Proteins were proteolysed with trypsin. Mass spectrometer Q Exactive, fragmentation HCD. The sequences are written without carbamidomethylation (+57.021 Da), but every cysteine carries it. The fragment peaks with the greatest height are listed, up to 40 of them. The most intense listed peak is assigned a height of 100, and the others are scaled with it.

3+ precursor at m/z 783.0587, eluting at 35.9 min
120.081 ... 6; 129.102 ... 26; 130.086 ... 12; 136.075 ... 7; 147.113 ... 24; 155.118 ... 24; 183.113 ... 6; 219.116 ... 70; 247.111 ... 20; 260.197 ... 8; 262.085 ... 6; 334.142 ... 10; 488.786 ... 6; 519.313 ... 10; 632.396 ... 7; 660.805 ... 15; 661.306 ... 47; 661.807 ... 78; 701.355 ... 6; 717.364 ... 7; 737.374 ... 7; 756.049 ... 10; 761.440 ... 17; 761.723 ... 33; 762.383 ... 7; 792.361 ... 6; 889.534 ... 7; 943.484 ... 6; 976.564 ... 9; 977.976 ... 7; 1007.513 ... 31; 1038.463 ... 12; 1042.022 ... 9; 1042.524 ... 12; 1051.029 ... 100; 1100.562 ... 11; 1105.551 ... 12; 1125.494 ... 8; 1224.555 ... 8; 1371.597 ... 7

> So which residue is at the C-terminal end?
Lysine, written K.

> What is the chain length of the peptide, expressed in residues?
Residues: 21.

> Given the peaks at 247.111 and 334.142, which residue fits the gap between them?
The separation is 87.031, consistent with serine (S) at residue mass 87.032.

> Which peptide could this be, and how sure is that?
1. M[+15.9949]VSGAYRQEFGESKEITSAIK (prob. 99%)

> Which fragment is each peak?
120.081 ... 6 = imm(F); 129.102 ... 26 = y1-H2O; 130.086 ... 12 = y1-NH3; 136.075 ... 7 = imm(Y); 147.113 ... 24 = y1; 155.118 ... 24 = unassigned; 183.113 ... 6 = b2-CH4SO; 219.116 ... 70 = a2; 247.111 ... 20 = b2; 260.197 ... 8 = y2; 262.085 ... 6 = unassigned; 334.142 ... 10 = b3; 488.786 ... 6 = y9++; 519.313 ... 10 = y5; 632.396 ... 7 = y6; 660.805 ... 15 = unassigned; 661.306 ... 47 = unassigned; 661.807 ... 78 = unassigned; 701.355 ... 6 = unassigned; 717.364 ... 7 = b7-CH4SO; 737.374 ... 7 = unassigned; 756.049 ... 10 = unassigned; 761.440 ... 17 = y7; 761.723 ... 33 = prec-CH4SO+++; 762.383 ... 7 = unassigned; 792.361 ... 6 = unassigned; 889.534 ... 7 = y8; 943.484 ... 6 = y16++; 976.564 ... 9 = y9; 977.976 ... 7 = unassigned; 1007.513 ... 31 = y18++; 1038.463 ... 12 = b9; 1042.022 ... 9 = y19-H2O++; 1042.524 ... 12 = y19-NH3++; 1051.029 ... 100 = y19++; 1100.562 ... 11 = y20++; 1105.551 ... 12 = unassigned; 1125.494 ... 8 = unassigned; 1224.555 ... 8 = b11-H2O; 1371.597 ... 7 = b12

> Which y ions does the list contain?
y1, y2, y5, y6, y7, y8, y9, y16, y18, y19 and y20.

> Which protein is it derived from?
Methylmalonyl-CoA mutase, mitochondrial (MMUT, P22033), residues 582 to 602.

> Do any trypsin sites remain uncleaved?
The missed-cleavage count is 2, with no cut after R7 and K14.